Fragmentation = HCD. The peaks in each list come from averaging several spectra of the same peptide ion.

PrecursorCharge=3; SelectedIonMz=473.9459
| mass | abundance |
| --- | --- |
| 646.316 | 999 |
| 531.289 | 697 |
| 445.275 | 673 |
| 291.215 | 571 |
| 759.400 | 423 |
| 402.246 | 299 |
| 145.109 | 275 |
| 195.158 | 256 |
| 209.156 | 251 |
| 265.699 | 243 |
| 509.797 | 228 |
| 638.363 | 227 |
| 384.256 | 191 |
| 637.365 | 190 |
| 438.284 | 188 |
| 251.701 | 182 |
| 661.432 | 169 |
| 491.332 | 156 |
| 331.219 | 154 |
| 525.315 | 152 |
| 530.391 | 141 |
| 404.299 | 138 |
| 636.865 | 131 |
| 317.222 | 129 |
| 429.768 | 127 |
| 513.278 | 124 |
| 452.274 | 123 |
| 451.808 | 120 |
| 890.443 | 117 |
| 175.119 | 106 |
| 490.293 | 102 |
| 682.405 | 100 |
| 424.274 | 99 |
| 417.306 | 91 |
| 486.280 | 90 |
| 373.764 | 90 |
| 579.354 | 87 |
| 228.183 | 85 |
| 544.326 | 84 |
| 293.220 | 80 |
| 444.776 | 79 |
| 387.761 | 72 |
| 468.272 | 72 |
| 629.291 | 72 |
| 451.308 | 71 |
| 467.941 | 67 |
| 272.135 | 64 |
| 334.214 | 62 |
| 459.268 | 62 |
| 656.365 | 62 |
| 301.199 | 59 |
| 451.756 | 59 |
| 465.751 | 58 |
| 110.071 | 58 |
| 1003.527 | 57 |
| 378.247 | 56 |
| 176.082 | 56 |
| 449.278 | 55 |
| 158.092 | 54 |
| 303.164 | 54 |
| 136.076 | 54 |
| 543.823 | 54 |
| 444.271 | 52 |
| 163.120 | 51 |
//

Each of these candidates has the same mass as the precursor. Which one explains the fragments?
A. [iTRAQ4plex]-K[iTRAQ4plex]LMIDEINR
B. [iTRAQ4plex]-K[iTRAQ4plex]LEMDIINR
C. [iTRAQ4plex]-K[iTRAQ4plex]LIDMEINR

A, peptide [iTRAQ4plex]-K[iTRAQ4plex]LMIDEINR. Compare the matched b and y ions: 16 for A, 9 for B and 11 for C.

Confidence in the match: 0.99
Matched peaks: y5 (646.316) | y4 (531.289) | b5++ (445.275) | y6 (759.400) | y3 (402.246) | tag ion (145.109) | b1++ (209.156) | b2++ (265.699) | b6++ (509.797) | b3 (661.432) | b3++ (331.219) | b2 (530.391) | y4-H2O (513.278) | y7 (890.443) | y1 (175.119) | b1 (417.306) | b4++ (387.761) | p-NH3+++ (468.272) | y5-NH3 (629.291) | p-H2O+++ (467.941) | y2-NH3 (272.135) | y8 (1003.527) | y1-NH3 (158.092)